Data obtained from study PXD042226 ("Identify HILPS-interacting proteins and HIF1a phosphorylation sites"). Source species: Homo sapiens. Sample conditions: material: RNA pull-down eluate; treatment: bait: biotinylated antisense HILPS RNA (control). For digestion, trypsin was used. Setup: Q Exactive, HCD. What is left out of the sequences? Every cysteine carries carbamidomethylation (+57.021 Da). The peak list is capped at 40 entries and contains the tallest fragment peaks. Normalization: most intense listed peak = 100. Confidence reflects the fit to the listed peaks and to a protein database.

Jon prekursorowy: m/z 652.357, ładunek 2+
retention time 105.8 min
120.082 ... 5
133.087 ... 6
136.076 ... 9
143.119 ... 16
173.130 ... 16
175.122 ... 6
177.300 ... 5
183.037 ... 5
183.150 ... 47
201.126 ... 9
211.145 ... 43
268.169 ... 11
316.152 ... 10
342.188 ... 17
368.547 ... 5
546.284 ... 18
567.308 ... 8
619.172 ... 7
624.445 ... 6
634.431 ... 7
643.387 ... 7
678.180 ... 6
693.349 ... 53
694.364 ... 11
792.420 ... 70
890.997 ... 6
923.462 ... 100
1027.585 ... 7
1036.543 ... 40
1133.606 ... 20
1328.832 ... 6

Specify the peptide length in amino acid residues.
The peptide is 11 residues long.

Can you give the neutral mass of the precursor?
A neutral mass of 1302.699 Da follows from (m/z − 1.00728) × 2.

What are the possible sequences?
* GLPLMVFANWR: 99%

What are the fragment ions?
923.462	y7
792.420	y6
693.349	y5
183.150	internal-LP-CO
211.145	internal-LP
1036.543	y8
1133.606	y9
546.284	y4
342.188	internal-PLM
143.119	a2
268.169	b3
567.308	y9²⁺
175.122	y1
120.082	imm F

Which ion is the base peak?
The peak at m/z 923.462 is the ion y7, which here means the last 7 residues (MVFANWR), charge 1+.

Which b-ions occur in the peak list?
b3.